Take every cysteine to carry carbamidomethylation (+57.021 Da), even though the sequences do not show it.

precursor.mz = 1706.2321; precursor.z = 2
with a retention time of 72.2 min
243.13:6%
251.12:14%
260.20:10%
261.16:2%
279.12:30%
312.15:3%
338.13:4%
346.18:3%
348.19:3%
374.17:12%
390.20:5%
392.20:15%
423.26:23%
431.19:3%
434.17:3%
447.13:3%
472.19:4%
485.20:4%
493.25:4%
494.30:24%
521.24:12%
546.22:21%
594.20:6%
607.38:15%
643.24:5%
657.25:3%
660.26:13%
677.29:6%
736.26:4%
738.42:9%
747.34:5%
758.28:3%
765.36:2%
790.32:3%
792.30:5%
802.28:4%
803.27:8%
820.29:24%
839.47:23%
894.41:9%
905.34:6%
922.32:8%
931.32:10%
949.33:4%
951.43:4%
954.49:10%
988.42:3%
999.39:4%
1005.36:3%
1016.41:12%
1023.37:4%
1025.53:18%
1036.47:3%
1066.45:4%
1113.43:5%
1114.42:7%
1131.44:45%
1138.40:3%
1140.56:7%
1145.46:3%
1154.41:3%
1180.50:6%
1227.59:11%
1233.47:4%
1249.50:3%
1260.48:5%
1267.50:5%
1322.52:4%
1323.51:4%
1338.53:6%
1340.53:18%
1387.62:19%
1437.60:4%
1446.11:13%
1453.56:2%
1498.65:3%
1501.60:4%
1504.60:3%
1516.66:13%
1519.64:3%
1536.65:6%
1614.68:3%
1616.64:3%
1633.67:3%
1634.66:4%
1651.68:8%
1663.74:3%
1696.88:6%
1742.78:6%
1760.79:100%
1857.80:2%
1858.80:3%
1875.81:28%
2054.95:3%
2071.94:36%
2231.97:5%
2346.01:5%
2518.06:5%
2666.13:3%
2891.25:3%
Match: MFIEPEFGDNCPVDPFECSDADTMLAYLK, 0.99
Modifications: only the fixed ones | Formula: C150H219N33O50S4 | Theoretical neutral mass: 3410.4491 Da | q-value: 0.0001 | Taxon: Synechocystis sp. | Stretches of unproven order: M1-F2, P5-E6, P12-V13, L28-K29
Assigned peaks: 243.13 int IE, 251.12 a2, 260.20 y2, 261.16 int FI, 279.12 b2, 312.15 int PVD, 348.19 int LAY, 374.17 int PEF, 390.20 int FIE, 392.20 b3, 423.26 y3, 431.19 int PEFG, 434.17 int FGDN, 447.13 int GDNC, 472.19 int CPVD, 493.25 a4, 494.30 y4, 521.24 b4, 546.22 int PEFGD, 607.38 y5, 660.26 int PEFGDN, 736.26 int PFECSD, 738.42 y6, 747.34 b6, 839.47 y7, 894.41 b7, 951.43 b8, 954.49 y8, 1025.53 y9, 1036.47 y18²⁺, 1066.45 b9, 1140.56 y10, 1180.50 b10, 1227.59 y11, 1322.52 b11-H2O, 1323.51 b11-NH3, 1340.53 b11, 1387.62 y12, 1446.11 y25²⁺, 1498.65 y13-H2O, 1516.66 y13, 1536.65 b13, 1633.67 b14-H2O, 1634.66 b14-NH3, 1651.68 b14, 1663.74 y14, 1742.78 y15-H2O, 1760.79 y15, 1857.80 y16-H2O, 1858.80 y16-NH3, 1875.81 y16, 2071.94 y18, 2231.97 y19, 2346.01 y20, 2518.06 y22

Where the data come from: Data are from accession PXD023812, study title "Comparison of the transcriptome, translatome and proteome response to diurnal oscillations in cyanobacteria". Sample: Synechocystis sp. PCC 6803 substr. GT-I. Sample details: strain: PCC 6803 substrain GT-I; material: cells; medium: BG-11; setting: turbidostat photobioreactor, artificial day-night light regime, 7% CO2. The digestion used trypsin. Data were collected with HCD fragmentation on Q Exactive HF.